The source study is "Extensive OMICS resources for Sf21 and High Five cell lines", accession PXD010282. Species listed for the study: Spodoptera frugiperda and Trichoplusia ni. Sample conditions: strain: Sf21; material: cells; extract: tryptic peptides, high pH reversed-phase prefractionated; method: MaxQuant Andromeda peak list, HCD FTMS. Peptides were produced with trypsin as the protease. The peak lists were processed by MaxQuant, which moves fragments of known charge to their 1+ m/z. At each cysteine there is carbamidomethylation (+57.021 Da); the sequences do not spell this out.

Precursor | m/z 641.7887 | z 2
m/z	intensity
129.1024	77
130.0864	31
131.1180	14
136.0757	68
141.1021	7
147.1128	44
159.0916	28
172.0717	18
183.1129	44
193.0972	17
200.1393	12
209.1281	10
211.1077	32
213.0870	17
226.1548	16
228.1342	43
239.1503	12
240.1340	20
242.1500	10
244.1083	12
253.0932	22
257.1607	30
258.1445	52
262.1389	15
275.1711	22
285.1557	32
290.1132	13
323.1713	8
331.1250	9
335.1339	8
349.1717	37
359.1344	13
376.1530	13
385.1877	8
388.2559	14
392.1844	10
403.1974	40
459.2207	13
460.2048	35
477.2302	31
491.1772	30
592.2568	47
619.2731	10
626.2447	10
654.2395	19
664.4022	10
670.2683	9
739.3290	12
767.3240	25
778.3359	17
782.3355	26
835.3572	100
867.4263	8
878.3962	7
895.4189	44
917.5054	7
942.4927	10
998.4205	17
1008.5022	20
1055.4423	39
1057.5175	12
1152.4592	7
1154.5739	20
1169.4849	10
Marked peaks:
* 147.1128 = y1
* 262.1389 = y2
* 349.1717 = y3
* 477.2302 = y4
* 592.2568 = y5
* 778.3359 = y6
* 835.3572 = y7
* 998.4205 = y8
* 1055.4423 = y9
* 1169.4849 = y10
* 228.1342 = b2
* 285.1557 = b3
* 129.1024 = y1-H2O
* 130.0864 = y1-NH3
* 459.2207 = y4-H2O
* 460.2048 = y4-NH3
* 1152.4592 = y10-NH3
* 211.1077 = b2-NH3
* 200.1393 = a2
* 257.1607 = a3
* 172.0717 = internal-NG
* 244.1083 = internal-GW
* 331.1250 = internal-DQS
* 335.1339 = internal-NGY
* 359.1344 = internal-GWD
* 136.0757 = Y immonium
* 159.0916 = W immonium
Candidate sequences:
1) LNGYGWDQSDK (confident)
Calculated monoisotopic mass: 1281.5626 Da
Error: +0.2 ppm
Explained intensity: 56%
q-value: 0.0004
Residues the ladder does not order: none